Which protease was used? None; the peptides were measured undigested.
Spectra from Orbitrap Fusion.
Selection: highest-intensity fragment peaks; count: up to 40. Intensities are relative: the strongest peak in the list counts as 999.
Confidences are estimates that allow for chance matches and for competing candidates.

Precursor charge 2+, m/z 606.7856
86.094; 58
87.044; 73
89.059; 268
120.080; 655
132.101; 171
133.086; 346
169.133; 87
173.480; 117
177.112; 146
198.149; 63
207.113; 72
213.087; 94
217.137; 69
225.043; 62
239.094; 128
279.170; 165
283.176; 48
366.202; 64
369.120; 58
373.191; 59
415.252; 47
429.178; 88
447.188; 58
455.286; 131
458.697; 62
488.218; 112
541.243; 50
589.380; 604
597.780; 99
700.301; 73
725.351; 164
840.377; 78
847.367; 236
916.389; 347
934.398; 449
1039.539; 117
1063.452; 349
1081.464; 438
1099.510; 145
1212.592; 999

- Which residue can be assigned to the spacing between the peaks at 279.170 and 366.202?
  With a residue mass of 87.032, serine (S) matches the gap of 87.032.

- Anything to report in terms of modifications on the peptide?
  Negative.

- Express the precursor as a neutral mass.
  Multiplying (m/z − 1.00728) by 2 gives a neutral mass of 1211.557 Da.

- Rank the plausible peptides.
  IMQDPDFSFL
Confidence in the match: near certain

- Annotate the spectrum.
  120.080 = imm F; 132.101 = y1; 213.087 = int. DP; 217.137 = a2; 279.170 = y2; 366.202 = y3; 373.191 = b3; 447.188 = int. PDFS; 488.218 = b4; 597.780 = prec-H2O^2+; 700.301 = b6; 725.351 = y6; 840.377 = y7; 847.367 = b7; 916.389 = b8-H2O; 934.398 = b8; 1063.452 = b9-H2O; 1081.464 = b9